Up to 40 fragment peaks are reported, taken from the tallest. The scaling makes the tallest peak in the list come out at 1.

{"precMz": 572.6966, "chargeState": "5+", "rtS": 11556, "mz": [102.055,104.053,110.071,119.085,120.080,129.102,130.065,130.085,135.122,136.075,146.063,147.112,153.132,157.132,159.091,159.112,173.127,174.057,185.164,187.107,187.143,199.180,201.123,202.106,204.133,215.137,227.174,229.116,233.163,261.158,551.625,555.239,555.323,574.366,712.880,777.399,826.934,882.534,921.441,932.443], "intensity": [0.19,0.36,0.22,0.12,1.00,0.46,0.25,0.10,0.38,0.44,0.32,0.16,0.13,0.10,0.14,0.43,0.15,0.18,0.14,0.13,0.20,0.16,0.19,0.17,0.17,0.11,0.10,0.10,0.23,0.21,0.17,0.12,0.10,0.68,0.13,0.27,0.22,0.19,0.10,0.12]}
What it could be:
* [Acetyl]-MNVDHEVNLLVEEIHRLGSKNADGK: 0.90
Chemical formula: C121H199N37O41S; Precursor error: +4.2 ppm; Intensity explained: 34%; Backbone bonds with an ion: 6 of 24; From protein: Costars family protein ABRACL (ABRACL, Q9P1F3); Protein's organism: Homo sapiens; Observed mass: 2858.447 Da
Ion assignments:
imm E	102.055
imm M	104.053
imm H	110.071
y1-H2O	129.102
y1-NH3	130.085
a1	146.063
y1	147.112
b1	174.057
y2-NH3	187.107
y2	204.133
y15+++	551.625
y13++	712.880
y14++	777.399
y15++	826.934

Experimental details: Source organism: Homo sapiens. Proteolysis: trypsin. Fragmented using HCD.